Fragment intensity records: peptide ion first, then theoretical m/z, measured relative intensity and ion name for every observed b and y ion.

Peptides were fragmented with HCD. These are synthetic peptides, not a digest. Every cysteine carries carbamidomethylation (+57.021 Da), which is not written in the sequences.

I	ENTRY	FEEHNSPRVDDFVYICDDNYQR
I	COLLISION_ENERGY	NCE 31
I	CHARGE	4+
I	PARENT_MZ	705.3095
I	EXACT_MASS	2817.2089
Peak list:
175.12 [16] "y(1)"
303.18 [7] "y(2)"
466.24 [6] "y(3)"
485.69 [8] "y(7)(2+)"
542.23 [3] "y(8)(2+)"
543.22 [4] "b(4)"
580.28 [15] "y(4)"
606.28 [4] "b(10)(2+)"
657.26 [2] "b(5)"
663.79 [31] "b(11)(2+)"
695.31 [16] "y(5)"
737.32 [81] "b(12)(2+)"
786.86 [100] "b(13)(2+)"
810.34 [34] "y(6)"
868.39 [53] "b(14)(2+)"
924.93 [5] "b(15)(2+)"
970.37 [57] "y(7)"
1083.45 [13] "y(8)"
1246.52 [4] "y(9)"
1326.57 [2] "b(11)"
1473.64 [4] "b(12)"
1572.71 [2] "b(13)"
$$$$

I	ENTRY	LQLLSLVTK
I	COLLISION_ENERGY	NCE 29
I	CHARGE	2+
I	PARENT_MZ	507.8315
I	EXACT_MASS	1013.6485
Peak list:
147.11 [8] "y(1)"
242.15 [60] "b(2)"
248.16 [9] "y(2)"
347.23 [6] "y(3)"
355.23 [9] "b(3)"
451.29 [1] "y(8)(2+)"
460.31 [3] "y(4)"
468.32 [1] "b(4)"
547.34 [17] "y(5)"
660.43 [31] "y(6)"
773.51 [100] "y(7)"
901.57 [8] "y(8)"
$$$$

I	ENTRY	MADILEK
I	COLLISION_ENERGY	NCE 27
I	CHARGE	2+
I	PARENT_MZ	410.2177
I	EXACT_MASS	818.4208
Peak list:
147.11 [10] "y(1)"
203.08 [16] "b(2)"
276.16 [15] "y(2)"
318.11 [8] "b(3)"
389.24 [17] "y(3)"
431.20 [2] "b(4)"
502.32 [18] "y(4)"
617.35 [55] "y(5)"
688.39 [100] "y(6)"
$$$$

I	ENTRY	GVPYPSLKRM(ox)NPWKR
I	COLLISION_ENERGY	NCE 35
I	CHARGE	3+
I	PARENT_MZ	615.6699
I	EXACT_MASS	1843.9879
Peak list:
157.10 [7] "b(2)"
175.12 [30] "y(1)"
254.15 [2] "b(3)"
502.27 [1] "y(7)(2+)"
566.31 [2] "y(8)(2+)"
586.35 [3] "y(4)"
622.86 [3] "y(9)(2+)"
630.33 [11] "b(11)(2+)"
666.37 [9] "y(10)(2+)"
678.86 [7] "b(12)(2+)"
700.39 [2] "y(5)"
714.90 [100] "y(11)(2+)"
771.90 [2] "b(13)(2+)"
796.43 [13] "y(12)(2+)"
844.96 [30] "y(13)(2+)"
$$$$

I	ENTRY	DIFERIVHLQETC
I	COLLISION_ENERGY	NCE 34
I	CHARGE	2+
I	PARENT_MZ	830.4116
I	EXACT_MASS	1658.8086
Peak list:
179.05 [56] "y(1)"
229.12 [11] "b(2)"
280.10 [41] "y(2)"
376.19 [3] "b(3)"
387.71 [1] "b(6)(2+)"
409.14 [5] "y(3)"
505.23 [2] "b(4)"
505.77 [100] "b(8)(2+)"
537.20 [9] "y(4)"
562.32 [29] "b(9)(2+)"
626.35 [50] "b(10)(2+)"
650.28 [4] "y(5)"
661.33 [24] "b(5)"
690.87 [34] "b(11)(2+)"
716.36 [3] "y(11)(2+)"
741.39 [9] "b(12)(2+)"
772.90 [2] "y(12)(2+)"
774.41 [18] "b(6)"
787.34 [18] "y(6)"
873.48 [73] "b(7)"
886.41 [2] "y(7)"
999.49 [1] "y(8)"
1010.54 [54] "b(8)"
1123.63 [28] "b(9)"
1155.59 [2] "y(9)"
1251.68 [6] "b(10)"
1284.64 [3] "y(10)"
1380.73 [3] "b(11)"
1431.70 [3] "y(11)"
$$$$

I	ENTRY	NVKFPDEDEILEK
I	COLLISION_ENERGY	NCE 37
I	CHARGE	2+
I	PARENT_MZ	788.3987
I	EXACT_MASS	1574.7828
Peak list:
147.11 [33] "y(1)"
214.12 [22] "b(2)"
276.16 [32] "y(2)"
342.21 [36] "b(3)"
389.24 [46] "y(3)"
489.28 [61] "b(4)"
502.32 [35] "y(4)"
544.26 [13] "y(9)(2+)"
617.80 [2] "y(10)(2+)"
631.37 [25] "y(5)"
746.39 [15] "y(6)"
830.40 [3] "b(7)"
875.44 [18] "y(7)"
945.43 [6] "b(8)"
990.46 [22] "y(8)"
1074.47 [9] "b(9)"
1087.52 [100] "y(9)"
1234.58 [45] "y(10)"
$$$$

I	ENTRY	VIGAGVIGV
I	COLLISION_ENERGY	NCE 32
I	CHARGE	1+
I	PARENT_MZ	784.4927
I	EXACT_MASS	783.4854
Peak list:
118.09 [1] "y(1)"
175.11 [4] "y(2)"
213.16 [19] "b(2)"
270.18 [26] "b(3)"
288.19 [20] "y(3)"
341.22 [13] "b(4)"
398.24 [100] "b(5)"
444.28 [2] "y(5)"
497.31 [73] "b(6)"
572.34 [5] "y(7)"
610.39 [9] "b(7)"
667.41 [4] "b(8)"
$$$$

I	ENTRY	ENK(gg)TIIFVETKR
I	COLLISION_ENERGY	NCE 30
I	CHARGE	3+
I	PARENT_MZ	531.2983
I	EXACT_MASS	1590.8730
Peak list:
175.12 [13] "y(1)"
202.63 [4] "y(3)(2+)"
244.09 [3] "b(2)"
267.16 [4] "y(4)(2+)"
303.21 [4] "y(2)"
316.69 [21] "y(5)(2+)"
350.68 [2] "b(5)(2+)"
390.22 [42] "y(6)(2+)"
404.26 [28] "y(3)"
446.77 [19] "y(7)(2+)"
480.76 [1] "b(7)(2+)"
486.23 [5] "b(3)"
503.31 [7] "y(8)(2+)"
533.30 [90] "y(4)"
553.83 [18] "y(9)(2+)"
587.28 [3] "b(4)"
632.37 [86] "y(5)"
674.90 [14] "y(10)(2+)"
700.36 [11] "b(5)"
731.92 [4] "y(11)(2+)"
779.44 [100] "y(6)"
813.45 [9] "b(6)"
892.53 [26] "y(7)"
960.51 [4] "b(7)"
1005.61 [3] "y(8)"
1106.66 [2] "y(9)"
$$$$

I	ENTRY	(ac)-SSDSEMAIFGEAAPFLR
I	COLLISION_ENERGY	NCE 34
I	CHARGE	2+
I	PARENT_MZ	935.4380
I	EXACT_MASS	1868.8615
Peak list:
175.12 [17] "y(1)"
217.08 [7] "b(2)"
288.20 [5] "y(2)"
332.11 [18] "b(3)"
419.14 [20] "b(4)"
435.27 [2] "y(3)"
532.32 [97] "y(4)"
548.18 [70] "b(5)"
603.36 [33] "y(5)"
674.40 [29] "y(6)"
679.22 [54] "b(6)"
750.26 [61] "b(7)"
803.44 [15] "y(7)"
860.46 [74] "y(8)"
863.35 [13] "b(8)"
1007.53 [100] "y(9)"
1120.61 [35] "y(10)"
1191.65 [28] "y(11)"
1322.69 [15] "y(12)"
1451.74 [2] "y(13)"
$$$$

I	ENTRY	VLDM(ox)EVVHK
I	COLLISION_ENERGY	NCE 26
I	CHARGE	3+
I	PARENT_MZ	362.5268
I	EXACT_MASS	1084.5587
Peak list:
147.11 [34] "y(1)"
213.16 [16] "b(2)"
284.17 [62] "y(2)"
306.18 [2] "y(5)(2+)"
328.19 [11] "b(3)"
379.70 [40] "y(6)(2+)"
383.24 [56] "y(3)"
437.21 [100] "y(7)(2+)"
475.22 [8] "b(4)"
482.31 [39] "y(4)"
493.75 [93] "y(8)(2+)"
604.26 [15] "b(5)"
611.35 [64] "y(5)"
703.33 [5] "b(6)"
758.39 [33] "y(6)"
873.41 [41] "y(7)"
$$$$

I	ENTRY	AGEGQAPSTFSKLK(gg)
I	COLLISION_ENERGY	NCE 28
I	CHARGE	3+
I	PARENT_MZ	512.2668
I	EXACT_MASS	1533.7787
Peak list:
129.07 [36] "b(2)"
258.11 [20] "b(3)"
261.16 [24] "y(1)"
315.13 [20] "b(4)"
368.72 [12] "y(5)(2+)"
374.24 [20] "y(2)"
419.25 [7] "y(6)(2+)"
443.19 [21] "b(5)"
502.33 [17] "y(3)"
511.29 [65] "y(8)(2+)"
514.23 [37] "b(6)"
546.81 [44] "y(9)(2+)"
589.37 [100] "y(4)"
698.31 [10] "b(8)"
736.44 [74] "y(5)"
799.36 [22] "b(9)"
837.48 [33] "y(6)"
924.51 [27] "y(7)"
1021.57 [45] "y(8)"
1092.60 [7] "y(9)"
$$$$

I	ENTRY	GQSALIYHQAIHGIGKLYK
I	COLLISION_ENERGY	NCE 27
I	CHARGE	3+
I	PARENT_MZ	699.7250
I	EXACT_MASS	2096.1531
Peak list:
147.11 [12] "y(1)"
186.09 [28] "b(2)"
273.12 [4] "b(3)"
310.18 [4] "y(2)"
457.24 [4] "b(5)"
458.27 [12] "y(8)(2+)"
682.89 [20] "y(12)(2+)"
764.43 [44] "y(13)(2+)"
778.48 [8] "y(7)"
820.97 [52] "y(14)(2+)"
877.51 [40] "y(15)(2+)"
913.03 [40] "y(16)(2+)"
915.54 [12] "y(8)"
956.54 [100] "y(17)(2+)"
1099.66 [4] "y(10)"
$$$$